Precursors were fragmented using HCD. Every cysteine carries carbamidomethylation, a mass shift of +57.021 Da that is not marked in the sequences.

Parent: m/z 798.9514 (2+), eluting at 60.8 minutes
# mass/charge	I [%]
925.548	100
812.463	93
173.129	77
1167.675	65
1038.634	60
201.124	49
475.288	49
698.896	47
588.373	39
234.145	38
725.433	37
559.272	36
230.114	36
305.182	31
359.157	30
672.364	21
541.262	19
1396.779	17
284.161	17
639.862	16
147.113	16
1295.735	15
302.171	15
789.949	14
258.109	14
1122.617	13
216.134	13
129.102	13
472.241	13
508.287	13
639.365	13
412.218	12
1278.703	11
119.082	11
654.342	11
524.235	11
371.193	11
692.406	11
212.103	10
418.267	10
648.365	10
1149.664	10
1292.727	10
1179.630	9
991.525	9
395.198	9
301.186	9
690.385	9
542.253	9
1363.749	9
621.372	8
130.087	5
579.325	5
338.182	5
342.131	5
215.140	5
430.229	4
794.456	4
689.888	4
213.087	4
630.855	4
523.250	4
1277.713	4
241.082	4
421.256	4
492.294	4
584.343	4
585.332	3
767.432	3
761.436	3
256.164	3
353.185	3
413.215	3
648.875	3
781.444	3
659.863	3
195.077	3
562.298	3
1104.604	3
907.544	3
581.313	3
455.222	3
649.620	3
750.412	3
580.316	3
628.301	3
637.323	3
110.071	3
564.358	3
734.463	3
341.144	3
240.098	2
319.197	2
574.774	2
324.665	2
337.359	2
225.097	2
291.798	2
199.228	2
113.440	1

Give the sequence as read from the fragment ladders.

The neutral mass of the precursor (m/z 798.9514, 2+) is 1595.888 Da.

Reading from the C-terminal end, the y series starts at water plus a proton (19.018):
y1 147.113: +128.095 = K
y2 234.145: +87.032 = S
y3 305.182: +71.037 = A
y4 418.267: +113.085 = L/I
y5 475.288: +57.021 = G
y6 588.373: +113.085 = L/I
y7 725.433: +137.060 = H
y8 812.463: +87.030 = S
y9 925.548: +113.085 = L/I
y10 1038.634: +113.086 = L/I
y11 1167.675: +129.041 = E
y12 1295.735: +128.060 = Q
y13 1396.779: +101.044 = T
MH+ minus the last y ion: 200.12 = a gap consistent with L/I + S, or T + V

b ladder from the N-terminus, baseline proton = 1.007:
b2 201.124: +200.117 = a gap consistent with L/I + S, or T + V
b3 302.171: +101.047 = T
b4 430.229: +128.058 = Q
b5 559.272: +129.043 = E
b6 672.364: +113.092 = L/I
b 1122.617: +450.253 = a gap of unknown composition
b 1179.630: +57.013 = G
b 1292.727: +113.097 = L/I
b 1363.749: +71.022 = A
The gap from the last b ion to the whole peptide (MH+, less water) is 215.14, which corresponds to a gap consistent with K + S

That gives <gap 200.117>TQELLSHLGLASK; these steps do not settle the rest. Any L could be I.

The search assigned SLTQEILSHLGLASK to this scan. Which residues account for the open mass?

The gap of 200.117 is SL, calculated 200.116.
Whole peptide: calculated 1595.888 Da, measured 1595.888.

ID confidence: 0.99
Fragment annotation:
147.113: y1
234.145: y2
305.182: y3
418.267: y4
475.288: y5
588.373: y6
725.433: y7
812.463: y8
925.548: y9
1038.634: y10
1167.675: y11
584.343: y11^2
1295.735: y12
648.365: y12^2
1396.779: y13
698.896: y13^2
201.124: b2
302.171: b3
430.229: b4
559.272: b5
672.364: b6
1122.617: b10
1179.630: b11
1292.727: b12
1363.749: b13
129.102: y1-18
130.087: y1-17
216.134: y2-18
794.456: y8-18
907.544: y9-18
1149.664: y11-18
1277.713: y12-18
1278.703: y12-17
639.365: y12-18^2
639.862: y12-17^2
689.888: y13-18^2
690.385: y13-17^2
284.161: b3-18
412.218: b4-18
541.262: b5-18
542.253: b5-17
654.342: b6-18
767.432: b7-18
991.525: b9-18
1104.604: b10-18
581.313: b11-18^2
173.129: a2
789.949: precursor-18^2
212.103: int(TQ-18)
215.140: int(LT)
225.097: int(SH)
230.114: int(TQ)
240.098: int(QE-18)
258.109: int(QE)
338.182: int(LSH)
341.144: int(TQE-18)
353.185: int(QEI-18)
359.157: int(TQE)
371.193: int(QEI)
421.256: int(HLGL)
472.241: int(LTQE)
110.071: immonium H